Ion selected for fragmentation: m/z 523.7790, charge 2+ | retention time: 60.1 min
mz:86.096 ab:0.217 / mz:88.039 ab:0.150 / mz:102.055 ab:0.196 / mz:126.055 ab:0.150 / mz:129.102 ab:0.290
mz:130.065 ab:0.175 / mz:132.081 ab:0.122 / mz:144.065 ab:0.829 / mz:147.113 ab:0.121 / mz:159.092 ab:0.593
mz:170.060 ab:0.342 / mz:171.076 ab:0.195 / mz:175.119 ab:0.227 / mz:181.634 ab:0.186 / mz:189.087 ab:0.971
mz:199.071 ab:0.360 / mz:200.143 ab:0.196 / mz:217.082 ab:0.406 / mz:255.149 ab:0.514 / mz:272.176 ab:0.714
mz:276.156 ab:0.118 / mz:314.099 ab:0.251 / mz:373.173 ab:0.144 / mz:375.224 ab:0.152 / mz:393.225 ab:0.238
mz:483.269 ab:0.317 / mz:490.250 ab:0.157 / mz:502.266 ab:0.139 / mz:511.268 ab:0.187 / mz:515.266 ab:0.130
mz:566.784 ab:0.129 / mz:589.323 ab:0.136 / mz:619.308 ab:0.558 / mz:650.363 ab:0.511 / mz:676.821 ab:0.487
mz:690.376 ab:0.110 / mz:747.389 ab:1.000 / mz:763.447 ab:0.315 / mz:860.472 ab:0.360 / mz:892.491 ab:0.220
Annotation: 147.113 [y1 +K] | 276.156 [y2 +E] | 375.224 [y3 +V] | 490.250 [y4 +D] | 589.323 [y5 +V] | 747.389 [y7 +GT] | 860.472 [y8 +L] | 129.102 [y1-H2O] | 272.176 [a2] | 515.266 [prec-NH3²⁺] | 373.173 [int(GTVD)] | 86.096 [imm(L/I)] | 88.039 [imm(D)] | 102.055 [imm(E)] | 159.092 [imm(W)]
Plausible peptides: {"WLGTVDVEK": 0.99}
Formula: C48H75N11O15 | Calculated mass: 1045.5444 Da | Explained intensity: 36% | Cleavages seen: 7 of 8 | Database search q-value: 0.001
Further peaks fit a co-eluting peptide: DTDSEEELKEAFR, 3+, precursor 523.57. Ions: 175.119 [y1] | 217.082 [b2] | 393.225 [y3] | 650.363 [y5] | 763.447 [y6] | 892.491 [y7]

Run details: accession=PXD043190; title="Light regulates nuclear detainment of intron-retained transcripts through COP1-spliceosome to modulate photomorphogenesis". Sampled organism(s): Arabidopsis thaliana. The proteins were cleaved with trypsin. Acquisition: HCD on Orbitrap Fusion.